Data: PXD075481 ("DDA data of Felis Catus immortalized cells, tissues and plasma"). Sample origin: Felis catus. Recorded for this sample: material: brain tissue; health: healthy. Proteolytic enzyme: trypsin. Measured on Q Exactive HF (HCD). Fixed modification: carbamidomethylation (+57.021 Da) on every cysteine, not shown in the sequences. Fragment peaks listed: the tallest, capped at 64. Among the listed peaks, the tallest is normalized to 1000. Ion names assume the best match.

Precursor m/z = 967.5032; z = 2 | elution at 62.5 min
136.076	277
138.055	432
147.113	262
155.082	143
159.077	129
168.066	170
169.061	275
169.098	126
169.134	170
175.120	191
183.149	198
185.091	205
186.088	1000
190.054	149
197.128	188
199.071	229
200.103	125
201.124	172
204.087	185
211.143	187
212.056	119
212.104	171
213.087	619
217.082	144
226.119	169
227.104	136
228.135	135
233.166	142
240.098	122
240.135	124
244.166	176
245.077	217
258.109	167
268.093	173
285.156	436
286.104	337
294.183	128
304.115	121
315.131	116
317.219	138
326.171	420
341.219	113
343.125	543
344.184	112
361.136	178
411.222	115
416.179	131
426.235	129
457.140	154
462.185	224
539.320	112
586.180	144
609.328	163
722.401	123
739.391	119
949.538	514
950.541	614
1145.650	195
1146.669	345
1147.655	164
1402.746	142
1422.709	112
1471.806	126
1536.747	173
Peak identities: y1 = 147.113; y3 = 317.219; y5 = 609.328; y6 = 722.401; y12 = 1422.709; y13 = 1536.747; b2 = 186.088; b3 = 285.156; b2-NH3 = 169.061; int. QVL = 341.219; imm. Y = 136.076
Sequence: GQVLNSNELQELYEGLK (prob. 99%)
Formula: C84H136N22O30
Theoretical neutral mass: 1932.9793 Da
Precursor mass error: +6.5 ppm
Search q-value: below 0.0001
Species: Felis catus
Precursor neutral mass: 1932.992 Da
Stretches of unproven order: G1-Q2, S6-E11, Y13-E14, G15-L16